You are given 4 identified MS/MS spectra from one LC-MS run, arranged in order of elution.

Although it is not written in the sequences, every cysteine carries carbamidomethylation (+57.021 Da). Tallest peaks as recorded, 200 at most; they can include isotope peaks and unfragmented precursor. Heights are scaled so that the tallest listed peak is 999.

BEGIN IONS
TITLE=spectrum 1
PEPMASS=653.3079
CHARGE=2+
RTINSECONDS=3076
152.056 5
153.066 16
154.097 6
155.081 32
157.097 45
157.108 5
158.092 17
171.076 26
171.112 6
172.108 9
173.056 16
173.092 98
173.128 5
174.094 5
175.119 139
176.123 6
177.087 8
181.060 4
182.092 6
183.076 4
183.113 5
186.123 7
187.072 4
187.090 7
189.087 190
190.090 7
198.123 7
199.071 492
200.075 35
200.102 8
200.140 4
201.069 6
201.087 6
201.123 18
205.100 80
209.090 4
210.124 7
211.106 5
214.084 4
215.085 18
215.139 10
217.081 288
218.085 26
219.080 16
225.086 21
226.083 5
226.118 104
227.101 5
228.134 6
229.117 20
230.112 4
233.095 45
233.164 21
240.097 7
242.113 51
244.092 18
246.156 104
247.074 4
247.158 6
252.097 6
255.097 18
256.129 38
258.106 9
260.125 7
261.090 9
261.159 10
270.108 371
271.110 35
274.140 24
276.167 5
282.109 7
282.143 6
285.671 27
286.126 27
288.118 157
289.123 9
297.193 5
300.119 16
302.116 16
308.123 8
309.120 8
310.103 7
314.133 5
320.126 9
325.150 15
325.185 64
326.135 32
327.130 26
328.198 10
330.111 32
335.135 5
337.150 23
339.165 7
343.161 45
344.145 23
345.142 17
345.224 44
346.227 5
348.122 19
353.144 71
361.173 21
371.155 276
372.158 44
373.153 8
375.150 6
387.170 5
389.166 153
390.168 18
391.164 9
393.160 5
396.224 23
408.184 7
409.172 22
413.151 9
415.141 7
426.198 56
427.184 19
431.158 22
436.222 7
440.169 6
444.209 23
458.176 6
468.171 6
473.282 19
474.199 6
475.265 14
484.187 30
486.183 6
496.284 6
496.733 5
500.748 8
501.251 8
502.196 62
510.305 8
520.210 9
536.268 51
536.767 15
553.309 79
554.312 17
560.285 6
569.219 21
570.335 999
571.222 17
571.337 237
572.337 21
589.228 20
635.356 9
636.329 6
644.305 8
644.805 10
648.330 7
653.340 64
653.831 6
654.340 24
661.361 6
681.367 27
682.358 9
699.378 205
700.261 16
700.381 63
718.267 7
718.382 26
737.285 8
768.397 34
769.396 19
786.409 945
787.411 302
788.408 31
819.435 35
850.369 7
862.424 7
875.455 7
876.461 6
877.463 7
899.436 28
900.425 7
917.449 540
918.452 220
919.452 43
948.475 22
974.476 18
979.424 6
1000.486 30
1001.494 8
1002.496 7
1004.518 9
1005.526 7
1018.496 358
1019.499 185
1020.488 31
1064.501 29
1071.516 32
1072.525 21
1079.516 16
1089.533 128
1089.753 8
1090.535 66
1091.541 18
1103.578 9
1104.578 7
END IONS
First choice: DTATMSEPQVAR (confidence 0.99)
Ion assignments:
int. TA-H2O 155.081
y(1)-H2O 157.108
y(1)-NH3 158.092
int. VA 171.112
int. TA 173.092
int. TA+i 174.094
y(1) 175.119
y(1)+i 176.123
a(2) 189.087
a(2)+i 190.090
int. PQ-CO 198.123
b(2)-H2O 199.071
b(2)-H2O+i 200.075
int. QV-CO 200.140
int. MS-H2O 201.069
int. TM-CO 205.100
int. EP-H2O 209.090
int. TM-H2O 215.085
b(2) 217.081
b(2)+i 218.085
int. MS 219.080
int. PQ 226.118
int. EP 227.101
int. QV 228.134
int. TM 233.095
y(2) 246.156
y(2)+i 247.158
int. TAT-H2O 256.129
a(3) 260.125
b(3)-H2O 270.108
b(3)-H2O+i 271.110
int. TAT 274.140
b(3) 288.118
b(3)+i 289.123
int. TMS-H2O 302.116
int. SEP 314.133
int. TMS 320.126
int. PQV 325.185
y(3)-NH3 328.198
int. MSE-H2O 330.111
y(3) 345.224
y(3)+i 346.227
int. MSE 348.122
a(4) 361.173
b(4)-H2O 371.155
b(4)-H2O+i 372.158
b(4) 389.166
b(4)+i 390.168
int. ATMS 391.164
int. PQVA 396.224
y(4) 473.282
y(9)-H2O²⁺ 500.748
y(9)-H2O²⁺+i 501.251
b(5)-H2O 502.196
b(5) 520.210
y(10)-H2O²⁺ 536.268
y(10)-H2O²⁺+i 536.767
y(5)-NH3 553.309
y(5)-NH3+i 554.312
y(5) 570.335
y(5)+i 571.337
y(5)+2i 572.337
b(6)-H2O 589.228
prec-H2O²⁺ 644.305
prec-H2O²⁺+i 644.805
y(6)-H2O 681.367
y(6) 699.378
y(6)+i 700.381
b(7)-H2O 718.267
y(7)-H2O 768.397
y(7)-H2O+i 769.396
y(7) 786.409
y(7)+i 787.411
y(7)+2i 788.408
y(8)-H2O 899.436
y(8)-NH3 900.425
y(8) 917.449
y(8)+i 918.452
y(8)+2i 919.452
y(9)-H2O 1000.486
y(9)-H2O+i 1001.494
y(9)-H2O+2i 1002.496
y(9) 1018.496
y(9)+i 1019.499
y(10)-H2O 1071.516
y(10)-H2O+i 1072.525
y(10) 1089.533
y(10)+i 1090.535
y(10)+2i 1091.541
Likely co-fragmented peptide: DGATVGVGAGQMSR/2 at m/z 653.31, with b(2) 173.056, b(3) 244.092, b(4) 345.142, b(5) 444.209, y(9) 862.424

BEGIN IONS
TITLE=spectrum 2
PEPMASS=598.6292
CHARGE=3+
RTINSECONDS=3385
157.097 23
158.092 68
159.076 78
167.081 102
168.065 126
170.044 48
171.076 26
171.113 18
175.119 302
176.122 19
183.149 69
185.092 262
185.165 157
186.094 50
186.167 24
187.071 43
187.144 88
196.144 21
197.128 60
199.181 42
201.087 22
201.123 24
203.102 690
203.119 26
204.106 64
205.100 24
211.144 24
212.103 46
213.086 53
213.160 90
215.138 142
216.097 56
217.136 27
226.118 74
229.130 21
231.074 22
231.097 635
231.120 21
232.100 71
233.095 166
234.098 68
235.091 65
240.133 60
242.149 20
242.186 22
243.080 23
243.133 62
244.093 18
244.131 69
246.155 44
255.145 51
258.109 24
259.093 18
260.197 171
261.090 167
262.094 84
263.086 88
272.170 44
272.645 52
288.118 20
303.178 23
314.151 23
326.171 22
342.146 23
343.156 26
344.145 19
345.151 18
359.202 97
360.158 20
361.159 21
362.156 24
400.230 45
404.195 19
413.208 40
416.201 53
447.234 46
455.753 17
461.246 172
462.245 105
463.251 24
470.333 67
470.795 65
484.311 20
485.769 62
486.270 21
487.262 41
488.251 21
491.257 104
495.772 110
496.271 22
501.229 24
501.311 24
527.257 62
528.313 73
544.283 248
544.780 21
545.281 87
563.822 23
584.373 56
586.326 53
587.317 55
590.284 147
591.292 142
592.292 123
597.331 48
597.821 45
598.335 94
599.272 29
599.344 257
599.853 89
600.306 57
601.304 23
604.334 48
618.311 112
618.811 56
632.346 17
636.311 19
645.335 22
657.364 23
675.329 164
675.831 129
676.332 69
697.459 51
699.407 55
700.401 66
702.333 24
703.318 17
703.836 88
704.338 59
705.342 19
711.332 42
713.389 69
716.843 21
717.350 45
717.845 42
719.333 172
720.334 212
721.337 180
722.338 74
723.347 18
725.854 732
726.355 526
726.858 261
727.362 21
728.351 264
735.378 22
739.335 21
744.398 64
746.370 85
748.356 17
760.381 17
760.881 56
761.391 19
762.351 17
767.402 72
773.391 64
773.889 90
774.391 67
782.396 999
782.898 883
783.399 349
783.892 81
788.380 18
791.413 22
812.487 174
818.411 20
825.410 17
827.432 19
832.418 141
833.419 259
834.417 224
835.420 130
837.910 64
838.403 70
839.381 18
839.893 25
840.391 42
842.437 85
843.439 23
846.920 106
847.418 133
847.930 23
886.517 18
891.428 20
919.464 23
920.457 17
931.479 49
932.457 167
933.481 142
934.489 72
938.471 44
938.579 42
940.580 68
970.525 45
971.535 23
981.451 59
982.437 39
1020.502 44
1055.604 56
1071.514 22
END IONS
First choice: TEITNFRGETTPNSAR (confidence 0.99)
Ion assignments:
y(1)-NH3 158.092
int. SA 159.076
y(1) 175.119
y(1)+i 176.122
int. GE 187.071
int. IT-CO 187.144
int. IT-H2O 197.128
a(2) 203.102
a(2)+i 204.106
int. PN 212.103
b(2)-H2O 213.086
int. IT 215.138
int. TN 216.097
y(2)-NH3 229.130
b(2) 231.097
b(2)+i 232.100
int. EI 243.133
y(2) 246.155
y(5)²⁺ 272.645
int. GET 288.118
b(3)-H2O 326.171
y(4) 447.234
y(5)-NH3 527.257
y(5) 544.283
y(11)²⁺ 618.311
y(11)²⁺+i 618.811
y(6) 645.335
y(12)²⁺ 675.329
y(12)²⁺+i 675.831
y(12)²⁺+2i 676.332
y(13)-H2O²⁺ 716.843
y(13)²⁺ 725.854
y(13)²⁺+i 726.355
y(13)²⁺+2i 726.858
y(13)²⁺+3i 727.362
y(7) 746.370
y(14)-H2O²⁺ 773.391
y(14)-NH3²⁺ 773.889
y(14)-NH3²⁺+i 774.391
y(14)²⁺ 782.396
y(14)²⁺+i 782.898
y(14)²⁺+2i 783.399
y(15)-H2O²⁺ 837.910
y(15)²⁺ 846.920
y(15)²⁺+i 847.418
b(8) 919.464
y(10)-NH3 1071.514
Likely co-fragmented peptide: AADKDINPILK/2 at m/z 599.34, with b(3) 258.109, y(2) 260.197, y(4) 470.333, b(5) 501.229, y(5) 584.373, y(6) 697.459, b(7) 728.351, y(7) 812.487, b(8) 825.410, y(8) 940.580, y(9) 1055.604

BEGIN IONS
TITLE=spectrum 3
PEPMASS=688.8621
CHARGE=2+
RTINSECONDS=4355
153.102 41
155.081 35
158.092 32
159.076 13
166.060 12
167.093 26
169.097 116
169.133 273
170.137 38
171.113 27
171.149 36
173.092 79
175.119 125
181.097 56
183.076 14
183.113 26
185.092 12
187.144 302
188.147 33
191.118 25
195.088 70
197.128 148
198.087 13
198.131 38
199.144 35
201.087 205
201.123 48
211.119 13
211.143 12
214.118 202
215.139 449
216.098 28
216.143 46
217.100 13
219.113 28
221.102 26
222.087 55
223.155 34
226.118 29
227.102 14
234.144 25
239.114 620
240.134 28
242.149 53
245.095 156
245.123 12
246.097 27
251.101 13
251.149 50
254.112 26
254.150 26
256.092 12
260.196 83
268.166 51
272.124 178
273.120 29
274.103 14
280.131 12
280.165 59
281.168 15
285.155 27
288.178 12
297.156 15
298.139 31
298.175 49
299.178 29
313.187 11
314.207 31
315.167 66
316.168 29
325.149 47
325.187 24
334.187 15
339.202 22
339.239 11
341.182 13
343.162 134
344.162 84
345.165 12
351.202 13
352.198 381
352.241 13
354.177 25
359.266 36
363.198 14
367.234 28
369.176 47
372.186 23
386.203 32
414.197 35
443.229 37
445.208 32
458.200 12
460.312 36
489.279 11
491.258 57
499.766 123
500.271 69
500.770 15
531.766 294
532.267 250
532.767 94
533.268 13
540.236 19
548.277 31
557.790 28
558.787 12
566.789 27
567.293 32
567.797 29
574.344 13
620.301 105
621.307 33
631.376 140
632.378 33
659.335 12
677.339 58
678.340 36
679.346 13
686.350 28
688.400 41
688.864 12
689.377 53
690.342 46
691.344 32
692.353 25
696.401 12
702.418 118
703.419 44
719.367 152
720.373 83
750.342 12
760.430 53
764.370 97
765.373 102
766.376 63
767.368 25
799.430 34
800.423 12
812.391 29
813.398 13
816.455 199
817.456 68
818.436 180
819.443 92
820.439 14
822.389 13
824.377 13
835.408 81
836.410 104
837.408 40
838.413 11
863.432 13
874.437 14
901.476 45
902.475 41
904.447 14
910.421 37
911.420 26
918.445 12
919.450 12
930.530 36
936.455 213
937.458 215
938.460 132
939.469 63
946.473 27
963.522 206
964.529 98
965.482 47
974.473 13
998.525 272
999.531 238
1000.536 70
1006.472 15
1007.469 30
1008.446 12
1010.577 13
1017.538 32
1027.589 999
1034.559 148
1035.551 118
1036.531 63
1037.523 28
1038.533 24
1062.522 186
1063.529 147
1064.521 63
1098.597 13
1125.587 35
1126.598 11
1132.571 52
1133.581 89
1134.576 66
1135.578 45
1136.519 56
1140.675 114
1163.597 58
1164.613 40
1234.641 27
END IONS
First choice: AAAEAFNAGNTVLK (confidence 0.99)
Ion assignments:
b(3) 214.118
y(2) 260.196
a(4) 315.167
a(4)+i 316.168
b(4)-H2O 325.149
b(4) 343.162
y(3) 359.266
a(5) 386.203
b(5) 414.197
y(4) 460.312
y(6) 631.376
y(6)+i 632.378
prec²⁺ 688.864
y(7) 702.418
y(7)+i 703.419
y(8)-NH3 799.430
y(8) 816.455
y(8)+i 817.456
y(9) 963.522
y(9)+i 964.529
y(10)-NH3 1017.538
y(10) 1034.559
y(11) 1163.597
y(12) 1234.641
Likely co-fragmented peptide: AGLPVTASGMTVNR/2 at m/z 687.36, with y(1) 175.119, b(3) 242.149, b(4) 339.202, y(4) 489.279, y(6) 677.339, y(7) 764.370, y(8) 835.408, y(9) 936.455, y(11) 1132.571

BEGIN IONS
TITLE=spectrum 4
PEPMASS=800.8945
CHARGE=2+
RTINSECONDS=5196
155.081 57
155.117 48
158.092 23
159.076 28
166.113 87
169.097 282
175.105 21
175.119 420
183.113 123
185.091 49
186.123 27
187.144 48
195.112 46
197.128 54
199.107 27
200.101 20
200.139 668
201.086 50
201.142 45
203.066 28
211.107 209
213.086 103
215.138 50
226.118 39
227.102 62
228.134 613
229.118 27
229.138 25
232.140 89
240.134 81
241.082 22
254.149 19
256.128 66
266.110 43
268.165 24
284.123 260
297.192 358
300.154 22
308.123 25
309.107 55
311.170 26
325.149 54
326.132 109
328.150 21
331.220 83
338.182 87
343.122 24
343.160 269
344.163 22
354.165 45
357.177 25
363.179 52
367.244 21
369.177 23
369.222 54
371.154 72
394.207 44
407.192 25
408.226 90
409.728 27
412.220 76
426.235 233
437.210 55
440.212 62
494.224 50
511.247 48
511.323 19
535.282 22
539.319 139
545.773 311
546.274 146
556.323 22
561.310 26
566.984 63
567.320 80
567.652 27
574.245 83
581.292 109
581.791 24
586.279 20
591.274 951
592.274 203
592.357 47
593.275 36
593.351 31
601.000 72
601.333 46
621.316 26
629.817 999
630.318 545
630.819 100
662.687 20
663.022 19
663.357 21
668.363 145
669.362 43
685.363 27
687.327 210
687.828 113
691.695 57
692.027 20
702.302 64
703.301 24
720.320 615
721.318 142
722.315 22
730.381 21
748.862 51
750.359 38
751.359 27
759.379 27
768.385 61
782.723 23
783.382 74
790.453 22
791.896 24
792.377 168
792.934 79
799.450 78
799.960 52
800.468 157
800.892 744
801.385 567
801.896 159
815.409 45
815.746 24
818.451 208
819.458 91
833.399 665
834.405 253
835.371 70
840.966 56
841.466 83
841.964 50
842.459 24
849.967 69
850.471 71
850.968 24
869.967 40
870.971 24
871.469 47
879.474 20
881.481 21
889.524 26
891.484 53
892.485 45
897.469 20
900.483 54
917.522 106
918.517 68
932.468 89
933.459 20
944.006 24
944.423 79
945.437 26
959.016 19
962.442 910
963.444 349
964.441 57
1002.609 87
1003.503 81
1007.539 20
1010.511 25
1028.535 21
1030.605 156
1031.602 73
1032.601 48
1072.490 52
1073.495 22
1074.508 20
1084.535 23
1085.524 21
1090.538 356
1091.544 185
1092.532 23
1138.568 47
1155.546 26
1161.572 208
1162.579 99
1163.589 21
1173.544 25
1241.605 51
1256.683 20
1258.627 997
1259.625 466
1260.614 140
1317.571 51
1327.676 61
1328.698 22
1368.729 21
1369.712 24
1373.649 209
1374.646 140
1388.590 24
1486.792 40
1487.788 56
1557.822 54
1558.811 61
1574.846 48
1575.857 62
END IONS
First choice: NLDPAKEIEPMMGR (confidence 0.99)
Ion assignments:
y(1)-NH3 158.092
int. PA 169.097
y(1) 175.119
int. DP-CO 185.091
int. EP-CO 199.107
a(2) 200.139
a(2)+i 201.142
b(2)-NH3 211.107
int. DP 213.086
int. EP 227.102
b(2) 228.134
int. LD 229.118
b(2)+i 229.138
y(2) 232.140
int. DPA 284.123
int. PAK 297.192
b(3)-H2O 325.149
b(3)-NH3 326.132
b(3) 343.160
b(3)+i 344.163
y(3) 363.179
a(4) 412.220
int. PAKE 426.235
b(4) 440.212
y(4) 494.224
b(5) 511.247
int. PAKEI 539.319
y(9)²⁺ 545.773
y(9)²⁺+i 546.274
y(5)-NH3 574.245
y(10)²⁺ 581.292
y(10)²⁺+i 581.791
y(5) 591.274
y(5)+i 592.274
y(5)+2i 593.275
y(11)²⁺ 629.817
y(11)²⁺+i 630.318
y(11)²⁺+2i 630.819
int. PAKEIE 668.363
int. PAKEIE+i 669.362
y(12)²⁺ 687.327
y(12)²⁺+i 687.828
y(6)-H2O 702.302
y(6)-H2O+i 703.301
y(6) 720.320
y(6)+i 721.318
y(6)+2i 722.315
b(7) 768.385
prec-H2O²⁺ 791.896
prec-NH3²⁺ 792.377
prec²⁺ 800.892
y(7) 833.399
y(7)+i 834.405
y(8)-H2O 944.423
y(8) 962.442
y(8)+i 963.444
y(8)+2i 964.441
b(9) 1010.511
y(9) 1090.538
y(9)+i 1091.544
y(10) 1161.572
y(10)+i 1162.579
y(10)+2i 1163.589
y(11)-NH3 1241.605
y(11) 1258.627
y(11)+i 1259.625
y(12) 1373.649
y(12)+i 1374.646

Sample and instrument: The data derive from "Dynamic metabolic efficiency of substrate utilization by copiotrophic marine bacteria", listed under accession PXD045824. The study's record names Alteromonas macleodii and Ruegeria pomeroyi DSS-3. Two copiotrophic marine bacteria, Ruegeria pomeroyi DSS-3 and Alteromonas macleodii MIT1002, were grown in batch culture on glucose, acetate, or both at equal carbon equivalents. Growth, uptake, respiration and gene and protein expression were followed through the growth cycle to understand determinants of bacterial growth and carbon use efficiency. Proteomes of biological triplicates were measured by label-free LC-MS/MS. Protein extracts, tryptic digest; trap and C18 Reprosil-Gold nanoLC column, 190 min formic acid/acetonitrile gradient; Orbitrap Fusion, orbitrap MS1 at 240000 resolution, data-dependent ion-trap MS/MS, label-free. Recorded for this sample: strain: DSS-3; material: cells; medium: acetate. Enzyme used for proteolysis: trypsin. Mass spectrometer used: Orbitrap Fusion.